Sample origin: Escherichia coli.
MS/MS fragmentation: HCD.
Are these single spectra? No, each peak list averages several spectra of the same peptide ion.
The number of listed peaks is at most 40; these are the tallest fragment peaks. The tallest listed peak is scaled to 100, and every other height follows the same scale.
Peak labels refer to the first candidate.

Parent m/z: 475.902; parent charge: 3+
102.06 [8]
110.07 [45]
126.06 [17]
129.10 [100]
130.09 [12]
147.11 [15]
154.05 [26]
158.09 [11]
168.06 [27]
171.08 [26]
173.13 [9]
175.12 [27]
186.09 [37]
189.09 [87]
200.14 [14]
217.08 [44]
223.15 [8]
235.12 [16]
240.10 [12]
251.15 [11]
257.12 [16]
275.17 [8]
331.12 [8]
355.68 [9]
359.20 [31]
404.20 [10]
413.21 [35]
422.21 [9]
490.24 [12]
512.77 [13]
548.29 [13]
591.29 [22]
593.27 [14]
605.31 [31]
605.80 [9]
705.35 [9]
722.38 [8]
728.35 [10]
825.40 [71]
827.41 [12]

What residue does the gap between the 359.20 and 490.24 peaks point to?
Observed 131.04, residue mass 131.04, matched to methionine (M).

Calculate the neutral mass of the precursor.
Result 1424.684 Da; calc: (m/z − 1.00728) × 3.

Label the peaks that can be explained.
175.12 = y1; 359.20 = y3; 490.24 = y4; 591.29 = y5; 728.35 = y6; 825.40 = y7; 413.21 = y7^2; 512.77 = y9^2; 548.29 = y10^2; 605.31 = y11^2; 217.08 = b2; 331.12 = b3; 158.09 = y1-NH3; 355.68 = y6-H2O^2; 404.20 = y7-H2O^2; 189.09 = a2; 186.09 = internal-NA; 200.14 = internal-AK; 235.12 = internal-PH; 257.12 = internal-NAA; 102.06 = imm E; 110.07 = imm H; 605.80 = y11^2 13C

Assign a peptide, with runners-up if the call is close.
SENAAKPHTMPSR, secure, 99%

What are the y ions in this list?
y1, y3, y4, y5, y6, y7, y9, y10 and y11.

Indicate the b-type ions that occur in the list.
b2 and b3.

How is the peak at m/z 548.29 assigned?
The ion observed at m/z 548.29 is y10^2. It represents the last 10 residues (AAKPHTMPSR), charge 2+.

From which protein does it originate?
Uncharacterized protein YmfD (ymfD, P75967), residues 16 to 28.